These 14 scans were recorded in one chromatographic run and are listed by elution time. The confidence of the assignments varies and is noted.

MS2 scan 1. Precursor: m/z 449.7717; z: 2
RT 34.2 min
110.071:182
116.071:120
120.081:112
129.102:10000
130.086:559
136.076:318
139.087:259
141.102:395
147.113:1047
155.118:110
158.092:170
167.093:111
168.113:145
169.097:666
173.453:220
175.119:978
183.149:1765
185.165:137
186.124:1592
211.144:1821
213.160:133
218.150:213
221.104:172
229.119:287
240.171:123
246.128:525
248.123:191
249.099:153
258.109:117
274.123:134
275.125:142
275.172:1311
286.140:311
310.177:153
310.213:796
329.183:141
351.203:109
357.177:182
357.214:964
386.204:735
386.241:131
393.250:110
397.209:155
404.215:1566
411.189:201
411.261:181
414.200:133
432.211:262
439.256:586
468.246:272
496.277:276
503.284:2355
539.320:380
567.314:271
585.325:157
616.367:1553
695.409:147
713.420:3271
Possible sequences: {"GKPLVEGAK": 0.99}
Molecular formula: C40H71N11O12
Error: +0.5 ppm
From protein: Large ribosomal subunit protein bL21 (rplU, Q8REI5)
Protein positions: 51-59
Taxon: Fusobacterium nucleatum
Peptide ends: one end was not made by the enzyme
Matched peaks: 129.102 (y1-H2O), 130.086 (y1-NH3), 147.113 (y1), 168.113 (b2-H2O), 169.097 (b2-NH3), 183.149 (PL-CO internal), 185.165 (LV-CO internal), 186.124 (b2), 211.144 (PL internal), 213.160 (LV internal), 218.150 (y2), 229.119 (VE internal), 258.109 (EGA internal), 275.172 (y3), 286.140 (VEG internal), 310.213 (PLV internal), 357.177 (VEGA internal), 357.214 (y7(2+)), 386.204 (y4-H2O), 404.215 (y4), 439.256 (PLVE internal), 496.277 (PLVEG internal), 503.284 (y5), 567.314 (PLVEGA internal), 616.367 (y6), 695.409 (y7-H2O), 713.420 (y7)

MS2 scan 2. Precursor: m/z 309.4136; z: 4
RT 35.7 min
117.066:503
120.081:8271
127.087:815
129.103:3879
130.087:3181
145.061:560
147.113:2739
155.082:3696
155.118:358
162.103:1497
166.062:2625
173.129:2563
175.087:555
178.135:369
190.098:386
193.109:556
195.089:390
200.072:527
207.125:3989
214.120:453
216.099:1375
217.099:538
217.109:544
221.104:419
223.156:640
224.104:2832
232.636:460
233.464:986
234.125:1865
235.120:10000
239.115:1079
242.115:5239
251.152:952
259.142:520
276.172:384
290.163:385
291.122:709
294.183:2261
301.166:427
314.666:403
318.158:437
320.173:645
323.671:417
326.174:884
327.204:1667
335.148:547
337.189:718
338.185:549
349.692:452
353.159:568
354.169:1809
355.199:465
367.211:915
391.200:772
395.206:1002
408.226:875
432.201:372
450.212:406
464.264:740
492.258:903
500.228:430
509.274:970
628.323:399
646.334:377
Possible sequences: {"PGSIHPHTNFK": 0.99}
Molecular formula: C56H83N17O15
Error: -0.1 ppm
From protein: Elongation factor Tu (tuf, Q8R603)
Protein positions: 296-306
Taxon: Fusobacterium nucleatum
Matched peaks: 117.066 (GS-CO internal), 120.081 (imm F), 127.087 (a2), 129.103 (y1-H2O), 130.087 (y1-NH3), 145.061 (GS internal), 147.113 (y1), 155.082 (b2), 207.125 (HP-CO internal), 214.120 (a3), 216.099 (TN internal), 221.104 (HT-H2O internal), 223.156 (IH-CO internal), 224.104 (b3-H2O), 235.120 (HP internal), 239.115 (HT internal), 242.115 (b3), 251.152 (IH internal), 276.172 (y2-H2O), 294.183 (y2), 314.666 (y5-H2O(2+)), 320.173 (SIH-H2O internal), 323.671 (y5(2+)), 327.204 (a4), 335.148 (HTN-H2O internal), 337.189 (b4-H2O), 338.185 (SIH internal), 353.159 (HTN internal), 355.199 (b4), 391.200 (y3-NH3), 395.206 (GSIH internal), 408.226 (y3), 450.212 (PHTN internal), 464.264 (a5), 492.258 (b5), 500.228 (HTNF internal), 509.274 (y4), 628.323 (y5-H2O), 646.334 (y5)

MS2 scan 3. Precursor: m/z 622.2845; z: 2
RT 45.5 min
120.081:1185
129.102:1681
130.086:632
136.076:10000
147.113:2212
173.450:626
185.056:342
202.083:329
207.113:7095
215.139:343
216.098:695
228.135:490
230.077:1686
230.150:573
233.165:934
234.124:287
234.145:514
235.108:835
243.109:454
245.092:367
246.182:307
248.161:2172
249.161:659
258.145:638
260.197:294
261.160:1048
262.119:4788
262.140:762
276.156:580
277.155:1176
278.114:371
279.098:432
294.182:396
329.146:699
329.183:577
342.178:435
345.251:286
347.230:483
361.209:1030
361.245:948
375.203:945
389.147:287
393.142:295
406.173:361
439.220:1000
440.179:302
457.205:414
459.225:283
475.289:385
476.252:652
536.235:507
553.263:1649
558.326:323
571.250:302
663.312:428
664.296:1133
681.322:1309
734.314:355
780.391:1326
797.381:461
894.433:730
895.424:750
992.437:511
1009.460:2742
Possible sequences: {"AYN(+0.98)NVQNYEK": 0.70, "AYNN(+0.98)VQNYEK": 0.25}
From protein: Tetratricopeptide repeat protein (HMPREF0397_0477, D5RB92)
Protein positions: 44-53
Taxon: Fusobacterium nucleatum
Matched peaks for the first candidate: 129.102 (y1-H2O), 130.086 (y1-NH3), 136.076 (imm Y), 147.113 (y1), 202.083 (N(+0.98)N-CO internal), 207.113 (a2), 228.135 (VQ internal), 230.077 (N(+0.98)N internal), 235.108 (b2), 243.109 (QN internal), 258.145 (y2-H2O), 276.156 (y2), 278.114 (NY internal), 279.098 (YN(+0.98) internal), 329.146 (N(+0.98)NV internal), 342.178 (NVQ internal), 393.142 (YN(+0.98)N internal), 406.173 (QNY internal), 439.220 (y3), 457.205 (N(+0.98)NVQ internal), 536.235 (y4-NH3), 553.263 (y4), 663.312 (y5-H2O), 664.296 (y5-NH3), 681.322 (y5), 780.391 (y6), 894.433 (y7), 992.437 (y8-NH3), 1009.460 (y8)

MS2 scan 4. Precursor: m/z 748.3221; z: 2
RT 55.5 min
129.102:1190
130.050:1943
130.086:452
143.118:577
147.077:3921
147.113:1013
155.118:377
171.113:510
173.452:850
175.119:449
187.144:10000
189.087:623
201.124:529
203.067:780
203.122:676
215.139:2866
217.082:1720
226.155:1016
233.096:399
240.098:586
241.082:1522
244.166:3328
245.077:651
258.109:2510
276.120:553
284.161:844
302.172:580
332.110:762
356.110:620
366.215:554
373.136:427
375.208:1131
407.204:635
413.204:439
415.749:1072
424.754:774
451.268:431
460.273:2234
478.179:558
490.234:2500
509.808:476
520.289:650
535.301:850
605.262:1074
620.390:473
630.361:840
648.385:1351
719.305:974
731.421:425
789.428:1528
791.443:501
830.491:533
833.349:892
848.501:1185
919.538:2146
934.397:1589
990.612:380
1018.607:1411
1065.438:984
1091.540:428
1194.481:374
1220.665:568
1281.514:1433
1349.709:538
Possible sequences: {"TLSEMTNNN(+0.98)DMPK": 0.95}
Molecular formula: C59H98N16O25S2
Error: -2.3 ppm
From protein: Chaperone protein HtpG (htpG, Q8RGH4)
Protein positions: 535-547
Taxon: Fusobacterium nucleatum
Matched peaks: 129.102 (y1-H2O), 130.086 (y1-NH3), 147.113 (y1), 187.144 (a2), 189.087 (SE-CO internal), 201.124 (LS internal), 215.139 (b2), 217.082 (SE internal), 226.155 (y2-H2O), 233.096 (MT internal), 244.166 (y2), 284.161 (b3-H2O), 302.172 (b3), 375.208 (y3), 413.204 (b4-H2O), 490.234 (y4), 605.262 (y5), 719.305 (y6), 833.349 (y7), 934.397 (y8), 1065.438 (y9), 1194.481 (y10), 1281.514 (y11)

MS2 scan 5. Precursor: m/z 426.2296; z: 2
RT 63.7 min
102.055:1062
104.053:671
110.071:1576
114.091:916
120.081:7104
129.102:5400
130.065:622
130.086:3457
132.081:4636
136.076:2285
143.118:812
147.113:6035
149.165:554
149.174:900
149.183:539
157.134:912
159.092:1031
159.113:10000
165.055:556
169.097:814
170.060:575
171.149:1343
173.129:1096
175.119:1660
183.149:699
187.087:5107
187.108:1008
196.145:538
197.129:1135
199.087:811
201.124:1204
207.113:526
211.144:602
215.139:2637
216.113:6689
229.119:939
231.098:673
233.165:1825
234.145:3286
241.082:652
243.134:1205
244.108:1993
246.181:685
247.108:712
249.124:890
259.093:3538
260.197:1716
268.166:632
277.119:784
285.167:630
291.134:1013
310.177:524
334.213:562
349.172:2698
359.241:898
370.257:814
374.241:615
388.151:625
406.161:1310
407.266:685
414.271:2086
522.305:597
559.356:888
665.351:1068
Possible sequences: {"LEFIN(+0.98)SK": 0.65}
Matched peaks: 102.055 (imm E), 120.081 (imm F), 129.102 (y1-H2O), 130.086 (y1-NH3), 147.113 (y1), 215.139 (a2), 234.145 (y2), 243.134 (b2), 349.172 (y3)

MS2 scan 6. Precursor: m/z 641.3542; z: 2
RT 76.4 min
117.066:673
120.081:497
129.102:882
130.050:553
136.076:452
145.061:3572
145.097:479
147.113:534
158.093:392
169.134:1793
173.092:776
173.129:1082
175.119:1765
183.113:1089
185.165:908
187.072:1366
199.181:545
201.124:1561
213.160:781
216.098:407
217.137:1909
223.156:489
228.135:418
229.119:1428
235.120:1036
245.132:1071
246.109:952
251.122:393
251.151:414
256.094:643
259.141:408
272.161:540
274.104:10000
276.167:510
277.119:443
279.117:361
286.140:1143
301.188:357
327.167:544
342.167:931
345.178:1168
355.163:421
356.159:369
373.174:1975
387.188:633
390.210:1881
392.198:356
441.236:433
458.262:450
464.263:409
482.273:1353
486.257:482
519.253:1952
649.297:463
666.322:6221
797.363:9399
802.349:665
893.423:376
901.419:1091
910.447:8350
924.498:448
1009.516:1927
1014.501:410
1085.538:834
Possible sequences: {"LMLGGVEVPHTK as its M+1 isotope": 0.25}
Matched peaks: 129.102 (y1-H2O), 147.113 (y1), 217.137 (a2), 245.132 (b2), 464.263 (y4-H2O), 482.273 (y4)

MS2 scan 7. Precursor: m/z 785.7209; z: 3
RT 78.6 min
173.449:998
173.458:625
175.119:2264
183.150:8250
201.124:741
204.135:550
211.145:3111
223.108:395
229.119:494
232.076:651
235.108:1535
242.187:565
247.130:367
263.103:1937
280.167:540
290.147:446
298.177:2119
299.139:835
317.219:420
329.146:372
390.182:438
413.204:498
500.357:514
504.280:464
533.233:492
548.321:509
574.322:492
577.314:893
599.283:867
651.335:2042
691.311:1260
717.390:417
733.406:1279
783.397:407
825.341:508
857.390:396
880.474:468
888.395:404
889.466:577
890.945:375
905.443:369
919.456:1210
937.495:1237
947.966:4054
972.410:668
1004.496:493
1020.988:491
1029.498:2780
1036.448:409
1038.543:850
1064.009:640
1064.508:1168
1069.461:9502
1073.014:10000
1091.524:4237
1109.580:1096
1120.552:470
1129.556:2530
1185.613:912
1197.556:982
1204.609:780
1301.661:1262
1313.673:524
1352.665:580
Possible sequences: {"PLSYGGSQGRNEATGFGVAVTMR": 0.99}
Molecular formula: C100H159N31O33S
Error: -1.2 ppm
From protein: Glutamate dehydrogenase (gluD, D5RE87)
Protein positions: 178-200
Taxon: Fusobacterium nucleatum
Matched peaks: 175.119 (y1), 183.150 (a2), 201.124 (LS internal), 211.145 (b2), 280.167 (b3-H2O), 298.177 (b3), 390.182 (y3-NH3), 577.314 (y5), 733.406 (y7), 783.397 (y15(2+)), 880.474 (y8), 890.945 (y17(2+)), 919.456 (y18(2+)), 937.495 (y9), 947.966 (y19(2+)), 1020.988 (y20-NH3(2+)), 1029.498 (y20(2+)), 1038.543 (y10), 1064.009 (y21-H2O(2+)), 1064.508 (y21-NH3(2+)), 1073.014 (y21(2+)), 1109.580 (y11), 1120.552 (y22-H2O(2+)), 1129.556 (y22(2+)), 1352.665 (y13)

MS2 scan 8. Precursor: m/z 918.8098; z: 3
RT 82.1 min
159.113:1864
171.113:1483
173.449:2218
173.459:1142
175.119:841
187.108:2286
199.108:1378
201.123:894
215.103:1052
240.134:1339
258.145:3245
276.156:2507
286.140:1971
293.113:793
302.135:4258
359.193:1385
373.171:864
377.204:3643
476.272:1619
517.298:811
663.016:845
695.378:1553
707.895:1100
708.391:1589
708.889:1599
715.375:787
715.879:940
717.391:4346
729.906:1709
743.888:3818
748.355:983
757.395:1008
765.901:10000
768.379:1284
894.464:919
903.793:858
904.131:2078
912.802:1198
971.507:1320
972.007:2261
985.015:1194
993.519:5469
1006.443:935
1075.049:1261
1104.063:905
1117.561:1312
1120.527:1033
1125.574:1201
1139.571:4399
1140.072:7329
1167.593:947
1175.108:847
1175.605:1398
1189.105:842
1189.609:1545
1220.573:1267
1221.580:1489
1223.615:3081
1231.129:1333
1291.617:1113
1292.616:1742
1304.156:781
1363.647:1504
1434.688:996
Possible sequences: {"TPSTYETIRPLRN(+0.98)GVIADYEVTEK as its M+1 isotope": 0.90}
Molecular formula: C121H193N31O42
From protein: Cell shape-determining protein MreB (ppx, D5RDX3)
Protein positions: 71-94
Taxon: Fusobacterium nucleatum
Matched peaks: 171.113 (a2), 199.108 (b2), 201.123 (VT internal), 258.145 (a3), 276.156 (y2), 286.140 (b3), 293.113 (YE internal), 359.193 (y3-H2O), 377.204 (y3), 476.272 (y4), 708.391 (b12(2+)), 708.889 (b12(2+) isotope), 765.901 (b13(2+)), 768.379 (y6), 912.802 (precursor-NH3(3+)), 985.015 (b18-NH3(2+)), 993.519 (b18(2+)), 1075.049 (b19(2+)), 1139.571 (b20(2+)), 1140.072 (b20(2+) isotope), 1175.108 (y20-H2O(2+)), 1175.605 (y20-NH3(2+)), 1189.105 (b21(2+)), 1189.609 (b21(2+) isotope), 1223.615 (y11), 1304.156 (b23(2+))

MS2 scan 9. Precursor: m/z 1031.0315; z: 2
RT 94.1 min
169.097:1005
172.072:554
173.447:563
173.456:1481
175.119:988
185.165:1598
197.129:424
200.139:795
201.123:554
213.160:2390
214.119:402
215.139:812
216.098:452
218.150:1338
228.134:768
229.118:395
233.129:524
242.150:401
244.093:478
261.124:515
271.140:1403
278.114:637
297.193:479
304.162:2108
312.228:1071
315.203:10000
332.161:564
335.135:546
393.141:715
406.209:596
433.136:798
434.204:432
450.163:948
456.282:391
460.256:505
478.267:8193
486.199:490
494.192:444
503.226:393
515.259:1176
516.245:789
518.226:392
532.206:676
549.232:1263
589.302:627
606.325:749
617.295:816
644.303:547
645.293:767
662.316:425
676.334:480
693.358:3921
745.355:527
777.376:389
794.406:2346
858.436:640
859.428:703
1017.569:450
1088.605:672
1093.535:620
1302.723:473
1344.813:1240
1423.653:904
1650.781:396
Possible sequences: {"VIVVNLSNEAYTIEPN(+0.98)ER": 0.95}
Molecular formula: C90H145N23O32
Error: +2.8 ppm
From protein: Deoxyuridine 5'-triphosphate nucleotidohydrolase (dut, Q8RER7)
Protein positions: 94-111
Taxon: Fusobacterium nucleatum
Matched peaks: 175.119 (y1), 185.165 (a2), 213.160 (b2), 304.162 (y2), 312.228 (b3), 516.245 (y4), 645.293 (y5), 859.428 (y7), 1093.535 (y9), 1423.653 (y12), 1650.781 (y14)

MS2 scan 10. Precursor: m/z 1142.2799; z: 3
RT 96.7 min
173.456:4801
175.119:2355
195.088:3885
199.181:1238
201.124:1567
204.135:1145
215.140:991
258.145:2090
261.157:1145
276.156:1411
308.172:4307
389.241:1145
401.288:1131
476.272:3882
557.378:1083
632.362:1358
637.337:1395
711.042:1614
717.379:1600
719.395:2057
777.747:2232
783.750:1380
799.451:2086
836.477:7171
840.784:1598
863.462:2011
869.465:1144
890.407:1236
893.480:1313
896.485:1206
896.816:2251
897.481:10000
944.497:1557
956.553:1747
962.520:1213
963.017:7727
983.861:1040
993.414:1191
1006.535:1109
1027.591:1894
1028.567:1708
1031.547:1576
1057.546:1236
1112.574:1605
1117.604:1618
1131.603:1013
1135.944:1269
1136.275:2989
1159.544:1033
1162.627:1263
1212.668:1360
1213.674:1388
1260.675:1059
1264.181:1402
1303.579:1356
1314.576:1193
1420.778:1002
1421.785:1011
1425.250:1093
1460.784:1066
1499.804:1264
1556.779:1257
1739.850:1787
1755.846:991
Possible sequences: {"RVNEAVIDGYRPILVGGDHSISLGSVSGVSLEK as its M+1 isotope": 0.90}
Molecular formula: C149H247N43O49
From protein: arginase (cad, D5RE99)
Protein positions: 569-601
Taxon: Fusobacterium nucleatum
Matched peaks: 201.124 (SI internal), 258.145 (y2-H2O), 276.156 (y2), 308.172 (y6-NH3(2+)), 389.241 (y3), 476.272 (y4), 632.362 (y6), 637.337 (b11(2+)), 719.395 (y7), 897.481 (b8), 962.520 (y10), 963.017 (b18(2+)), 1031.547 (b19(2+)), 1131.603 (b21(2+)), 1135.944 (precursor-H2O(3+)), 1136.275 (precursor-NH3(3+)), 1162.627 (y12), 1264.181 (y25(2+)), 1425.250 (b28(2+)), 1499.804 (y15)

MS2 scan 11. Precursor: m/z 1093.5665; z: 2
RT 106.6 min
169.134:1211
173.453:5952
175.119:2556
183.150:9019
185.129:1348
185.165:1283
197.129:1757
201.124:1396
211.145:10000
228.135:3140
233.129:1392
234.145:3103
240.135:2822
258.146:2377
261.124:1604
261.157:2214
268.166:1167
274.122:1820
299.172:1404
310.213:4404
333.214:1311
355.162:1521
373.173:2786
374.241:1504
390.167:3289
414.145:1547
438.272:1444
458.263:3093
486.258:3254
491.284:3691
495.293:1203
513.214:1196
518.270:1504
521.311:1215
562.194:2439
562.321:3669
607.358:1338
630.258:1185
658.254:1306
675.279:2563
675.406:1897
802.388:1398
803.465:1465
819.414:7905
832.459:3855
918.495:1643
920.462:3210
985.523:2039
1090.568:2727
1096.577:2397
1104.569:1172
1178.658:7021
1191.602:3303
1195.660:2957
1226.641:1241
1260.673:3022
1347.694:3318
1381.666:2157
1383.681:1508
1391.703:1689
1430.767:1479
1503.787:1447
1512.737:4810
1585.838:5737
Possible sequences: {"PIVQGGMGVGVSWDQLAGTVSK": 0.99}
Molecular formula: C96H156N26O30S
Error: -0.8 ppm
From protein: Oxidoreductase, 2-nitropropane dioxygenase family protein (HMPREF0397_0307, D5RAS2)
Protein positions: 17-38
Taxon: Fusobacterium nucleatum
Matched peaks: 183.150 (a2), 211.145 (b2), 234.145 (y2), 240.135 (GTV-H2O internal), 258.146 (GTV internal), 310.213 (b3), 333.214 (y3), 438.272 (b4), 491.284 (y5), 495.293 (b5), 562.321 (y6), 675.406 (y7), 803.465 (y8), 918.495 (y9), 1104.569 (y10), 1191.602 (y11), 1347.694 (y13), 1383.681 (b14), 1503.787 (y15)

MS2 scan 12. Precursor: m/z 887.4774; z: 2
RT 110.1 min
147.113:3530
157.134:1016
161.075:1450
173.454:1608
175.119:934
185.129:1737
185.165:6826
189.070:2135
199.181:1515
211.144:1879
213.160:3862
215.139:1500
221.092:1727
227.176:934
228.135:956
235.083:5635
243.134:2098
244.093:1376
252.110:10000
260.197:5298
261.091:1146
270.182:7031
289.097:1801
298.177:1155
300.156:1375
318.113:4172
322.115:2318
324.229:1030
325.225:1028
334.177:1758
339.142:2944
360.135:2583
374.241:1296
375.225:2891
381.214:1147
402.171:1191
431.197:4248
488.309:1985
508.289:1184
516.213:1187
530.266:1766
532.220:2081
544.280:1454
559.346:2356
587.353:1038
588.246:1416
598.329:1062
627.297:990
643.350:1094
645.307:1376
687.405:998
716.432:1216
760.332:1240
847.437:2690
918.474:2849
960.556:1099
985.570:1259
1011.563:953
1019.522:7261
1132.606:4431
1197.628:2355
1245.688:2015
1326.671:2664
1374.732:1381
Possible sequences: {"YGLIEGENYLILYGR as its M+1 isotope": 0.70}
Matched peaks: 175.119 (y1), 221.092 (b2), 334.177 (b3), 508.289 (y4), 1011.563 (y8), 1197.628 (y10), 1326.671 (y11)

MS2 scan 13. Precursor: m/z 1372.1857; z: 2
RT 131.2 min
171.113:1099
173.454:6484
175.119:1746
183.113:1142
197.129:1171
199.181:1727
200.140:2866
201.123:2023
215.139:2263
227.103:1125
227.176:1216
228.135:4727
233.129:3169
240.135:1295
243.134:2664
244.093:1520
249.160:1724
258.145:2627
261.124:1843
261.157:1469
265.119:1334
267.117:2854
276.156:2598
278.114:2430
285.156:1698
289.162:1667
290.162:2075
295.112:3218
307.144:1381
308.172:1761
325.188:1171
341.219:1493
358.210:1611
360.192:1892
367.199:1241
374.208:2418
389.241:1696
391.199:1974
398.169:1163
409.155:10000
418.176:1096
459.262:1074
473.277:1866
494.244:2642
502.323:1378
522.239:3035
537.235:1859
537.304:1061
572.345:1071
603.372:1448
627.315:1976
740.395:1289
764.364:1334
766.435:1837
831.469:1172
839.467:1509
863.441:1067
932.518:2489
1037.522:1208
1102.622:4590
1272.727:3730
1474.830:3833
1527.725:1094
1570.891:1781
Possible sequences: {"MYNILEVANSHGGDISYLYTLIEK": 0.90}
Molecular formula: C124H191N29O39S
Error: -0.2 ppm
From protein: Cytidylyltransferase (spsF, D5RFG0)
Protein positions: 3-26
Taxon: Fusobacterium nucleatum
Peptide ends: one end was not made by the enzyme
Matched peaks: 258.145 (y2-H2O), 267.117 (a2), 276.156 (y2), 285.156 (VAN internal), 295.112 (b2), 341.219 (NIL internal), 389.241 (y3), 391.199 (YNI internal), 409.155 (b3), 494.244 (a4), 502.323 (y4), 522.239 (b4), 603.372 (y5), 764.364 (b6), 766.435 (y6), 863.441 (b7)

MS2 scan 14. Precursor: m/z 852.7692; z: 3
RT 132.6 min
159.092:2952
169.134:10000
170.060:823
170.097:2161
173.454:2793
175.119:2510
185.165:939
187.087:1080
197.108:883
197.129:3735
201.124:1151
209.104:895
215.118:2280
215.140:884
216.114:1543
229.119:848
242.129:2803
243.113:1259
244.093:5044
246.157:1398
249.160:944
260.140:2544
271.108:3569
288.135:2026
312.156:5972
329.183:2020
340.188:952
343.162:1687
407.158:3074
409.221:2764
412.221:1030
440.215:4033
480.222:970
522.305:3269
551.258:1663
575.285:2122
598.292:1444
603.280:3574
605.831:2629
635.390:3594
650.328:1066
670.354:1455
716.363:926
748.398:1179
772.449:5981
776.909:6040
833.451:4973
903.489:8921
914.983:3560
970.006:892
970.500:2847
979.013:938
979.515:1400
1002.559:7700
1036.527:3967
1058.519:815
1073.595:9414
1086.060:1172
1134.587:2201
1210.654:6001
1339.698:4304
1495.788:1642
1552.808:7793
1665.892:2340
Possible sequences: {"WTPVDQYIGGVEHAVMHLLYAR as its M+1 isotope": 0.99}
Molecular formula: C118H175N31O31S
From protein: Leucine--tRNA ligase (leuS, Q8RIQ3)
Protein positions: 523-544
Taxon: Fusobacterium nucleatum
Matched peaks: 159.092 (imm W), 169.134 (PV-CO internal), 175.119 (y1), 197.129 (PV internal), 201.124 (VE-CO internal), 209.104 (HA internal), 229.119 (VE internal), 244.093 (DQ internal), 246.157 (y2), 260.140 (a2), 288.135 (b2), 312.156 (PVD internal), 343.162 (VDQ internal), 407.158 (DQY internal), 409.221 (y3), 440.215 (PVDQ internal), 522.305 (y4), 603.280 (PVDQY internal), 605.831 (y10(2+)), 635.390 (y5), 670.354 (y11(2+)), 716.363 (PVDQYI internal), 748.398 (y13(2+)), 772.449 (y6), 776.909 (y14(2+)), 833.451 (y15(2+)), 903.489 (y7), 914.983 (y16(2+)), 970.006 (y17-H2O(2+)), 970.500 (y17-NH3(2+)), 979.013 (y17(2+)), 979.515 (y17(2+) isotope), 1002.559 (y8), 1036.527 (y18(2+)), 1073.595 (y9), 1086.060 (y19(2+)), 1134.587 (y20(2+)), 1210.654 (y10), 1339.698 (y11), 1495.788 (y13), 1552.808 (y14), 1665.892 (y15)

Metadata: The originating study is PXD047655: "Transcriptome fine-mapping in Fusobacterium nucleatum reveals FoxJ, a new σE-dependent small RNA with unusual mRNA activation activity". The sample comes from Fusobacterium nucleatum subsp. nucleatum ATCC 23726. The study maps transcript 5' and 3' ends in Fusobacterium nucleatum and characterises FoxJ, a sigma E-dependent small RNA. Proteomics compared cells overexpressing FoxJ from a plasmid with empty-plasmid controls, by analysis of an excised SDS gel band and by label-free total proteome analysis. Sample details: strain: ATCC 23726; material: cells; genome: NZ_CP028109.1. For digestion, trypsin was used. Fragmentation was carried out by HCD, with Orbitrap Fusion as the instrument.